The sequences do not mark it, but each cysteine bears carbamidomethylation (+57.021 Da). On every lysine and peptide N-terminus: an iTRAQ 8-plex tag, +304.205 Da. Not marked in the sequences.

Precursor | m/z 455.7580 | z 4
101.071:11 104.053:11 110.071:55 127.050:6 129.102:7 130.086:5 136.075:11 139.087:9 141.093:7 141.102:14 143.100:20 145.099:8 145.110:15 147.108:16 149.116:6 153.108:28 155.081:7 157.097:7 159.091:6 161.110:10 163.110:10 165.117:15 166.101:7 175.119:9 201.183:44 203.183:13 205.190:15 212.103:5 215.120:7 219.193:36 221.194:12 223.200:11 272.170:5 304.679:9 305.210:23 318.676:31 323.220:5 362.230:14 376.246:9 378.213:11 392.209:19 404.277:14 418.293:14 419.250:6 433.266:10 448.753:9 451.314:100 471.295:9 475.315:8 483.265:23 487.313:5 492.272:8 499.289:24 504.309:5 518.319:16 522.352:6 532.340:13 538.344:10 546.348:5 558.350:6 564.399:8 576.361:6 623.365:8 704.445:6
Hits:
1. GHHFLSITGDK [probable, 90%]
Chemical formula: C68[13C]14H130N22[15N]2O22
Monoisotopic mass: 1819.0202 Da
Intensity explained: 37%
Cleavages seen: 8 of 10
Residues whose order the peaks leave open: I7-T8, G9-D10
Marked peaks: imm. H at 110.07; whole tag at 305.21; b3(2+) at 318.68; b1 at 362.23; b4(2+) at 392.21; y5(2+) at 419.25; b5(2+) at 448.75; y1 at 451.31; a2 at 471.30; b6-18(2+) at 483.27; b6(2+) at 492.27; b2 at 499.29; y3 at 623.37

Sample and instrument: For digestion, trypsin was used. The instrument used was Q Exactive.